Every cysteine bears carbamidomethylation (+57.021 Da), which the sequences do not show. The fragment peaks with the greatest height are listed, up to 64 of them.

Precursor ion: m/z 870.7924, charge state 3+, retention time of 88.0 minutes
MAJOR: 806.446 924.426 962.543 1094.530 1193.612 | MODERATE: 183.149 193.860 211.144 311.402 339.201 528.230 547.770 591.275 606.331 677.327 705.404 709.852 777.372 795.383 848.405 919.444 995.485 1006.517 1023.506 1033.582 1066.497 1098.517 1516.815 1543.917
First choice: VPSDLDPAEVAPLLCAGVTVFNGIR
Assignment confidence: 0.90
Modified residues: only the fixed ones; Chemical formula: C116H188N30O36S; Precursor mass error: +1.2 ppm; Cleavages seen: 10 of 24; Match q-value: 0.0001; Protein: Enoyl reductase (ER) domain-containing protein (ASPBRDRAFT_131303, A0A1L9UD52); Position in protein: 138-162; Neutral mass: 2609.355 Da; Stretches of unproven order: V1-A8, P12-L14, G17-V18, F21-R25
Assigned peaks:
ion	m/z
y5	606.331
y6 +V	705.404
y7 +T	806.446
y9 +GV	962.543
y10 +A	1033.582
y11 +C	1193.612
y14 +PLL	1516.815
b8	795.383
b9 +E	924.426
b10 +V	1023.506
b11 +A	1094.530
b8-H2O	777.372
int. PL-CO	183.149
int. PL	211.144
int. PSDLD	528.230

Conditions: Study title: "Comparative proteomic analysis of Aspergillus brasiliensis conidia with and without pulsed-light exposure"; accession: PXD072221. Species: Aspergillus brasiliensis CBS 101740. Experimental condition: strain: CBS 101740; material: conidia; treatment: untreated control; dose: 0 J/cm2. enzyme=trypsin. Acquisition instrument: Q Exactive HF.